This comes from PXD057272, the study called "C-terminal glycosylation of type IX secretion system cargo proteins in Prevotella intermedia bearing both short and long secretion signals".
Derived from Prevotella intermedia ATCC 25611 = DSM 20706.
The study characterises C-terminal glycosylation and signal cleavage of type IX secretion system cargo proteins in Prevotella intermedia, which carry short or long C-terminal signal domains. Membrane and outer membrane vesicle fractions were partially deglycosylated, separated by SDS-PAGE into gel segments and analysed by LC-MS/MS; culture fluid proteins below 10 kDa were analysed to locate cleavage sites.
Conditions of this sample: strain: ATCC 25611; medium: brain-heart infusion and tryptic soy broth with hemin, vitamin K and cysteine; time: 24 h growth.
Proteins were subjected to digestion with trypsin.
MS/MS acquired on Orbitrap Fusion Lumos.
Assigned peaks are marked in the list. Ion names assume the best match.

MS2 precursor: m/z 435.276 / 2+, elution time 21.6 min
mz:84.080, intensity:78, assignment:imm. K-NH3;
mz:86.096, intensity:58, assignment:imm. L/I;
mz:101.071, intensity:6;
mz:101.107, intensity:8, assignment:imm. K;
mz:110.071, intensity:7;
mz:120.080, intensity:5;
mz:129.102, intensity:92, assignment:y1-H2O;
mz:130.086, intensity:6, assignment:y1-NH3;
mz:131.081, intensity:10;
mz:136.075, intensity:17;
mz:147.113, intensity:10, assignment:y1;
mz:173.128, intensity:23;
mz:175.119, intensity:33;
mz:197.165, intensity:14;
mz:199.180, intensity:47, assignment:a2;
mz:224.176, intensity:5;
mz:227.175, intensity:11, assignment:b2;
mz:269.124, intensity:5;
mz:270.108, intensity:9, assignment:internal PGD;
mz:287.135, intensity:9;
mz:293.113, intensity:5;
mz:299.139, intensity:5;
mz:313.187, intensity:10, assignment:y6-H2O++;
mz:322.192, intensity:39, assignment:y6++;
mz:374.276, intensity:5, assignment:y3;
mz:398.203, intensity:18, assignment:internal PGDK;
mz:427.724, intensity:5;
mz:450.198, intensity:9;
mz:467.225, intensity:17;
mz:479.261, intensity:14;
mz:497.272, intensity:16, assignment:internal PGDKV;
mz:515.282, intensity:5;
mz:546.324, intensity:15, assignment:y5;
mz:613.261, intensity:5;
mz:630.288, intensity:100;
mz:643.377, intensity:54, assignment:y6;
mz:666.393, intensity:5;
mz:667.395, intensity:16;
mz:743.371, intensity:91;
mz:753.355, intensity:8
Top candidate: ILPGDKVK
Match confidence: 99%
Chemical formula: C40H72N10O11 | Theoretical neutral mass: 868.5382 Da | Share of listed intensity explained: 53% | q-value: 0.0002 | From protein: Translation initiation factor IF-1 (infA, A0A0H5B2R5) | Precursor neutral mass: 868.537 Da